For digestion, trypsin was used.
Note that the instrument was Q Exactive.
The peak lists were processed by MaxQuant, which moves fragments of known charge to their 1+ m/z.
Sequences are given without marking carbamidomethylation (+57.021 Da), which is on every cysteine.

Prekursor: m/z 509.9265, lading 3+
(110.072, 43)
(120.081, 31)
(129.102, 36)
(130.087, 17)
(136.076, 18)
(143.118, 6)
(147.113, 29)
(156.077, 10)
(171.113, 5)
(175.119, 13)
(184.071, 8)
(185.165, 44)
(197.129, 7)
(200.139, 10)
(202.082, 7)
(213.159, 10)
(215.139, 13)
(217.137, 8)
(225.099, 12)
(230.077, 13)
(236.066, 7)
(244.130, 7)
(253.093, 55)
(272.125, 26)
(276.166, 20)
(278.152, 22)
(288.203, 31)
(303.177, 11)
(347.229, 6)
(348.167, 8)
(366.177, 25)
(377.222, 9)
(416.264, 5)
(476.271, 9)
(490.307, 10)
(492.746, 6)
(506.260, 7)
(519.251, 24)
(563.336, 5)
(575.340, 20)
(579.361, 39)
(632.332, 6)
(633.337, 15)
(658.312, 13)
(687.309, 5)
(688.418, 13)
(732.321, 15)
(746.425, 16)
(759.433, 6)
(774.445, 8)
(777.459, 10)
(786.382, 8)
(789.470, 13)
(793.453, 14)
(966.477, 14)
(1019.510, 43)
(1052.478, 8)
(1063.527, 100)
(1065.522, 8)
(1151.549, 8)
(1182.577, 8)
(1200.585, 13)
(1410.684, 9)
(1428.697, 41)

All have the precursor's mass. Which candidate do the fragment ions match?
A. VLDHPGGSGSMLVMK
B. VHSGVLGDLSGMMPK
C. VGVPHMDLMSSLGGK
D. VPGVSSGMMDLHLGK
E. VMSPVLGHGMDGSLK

A, VLDHPGGSGSMLVMK.

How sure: confident, 99%
Matched peaks:
y1	147.113
y2	278.152
y3	377.222
y4	490.307
y10	966.477
y11	1063.527
y12	1200.585
y13^2+	658.312
y14	1428.697
b2	213.159
b12	1151.549
y1-H2O	129.102
y1-NH3	130.087
y12-H2O	1182.577
y14-H2O	1410.684
a2	185.165
GGS-H2O internal	184.071
GGS internal	202.082
LDH internal	366.177
immonium H	110.072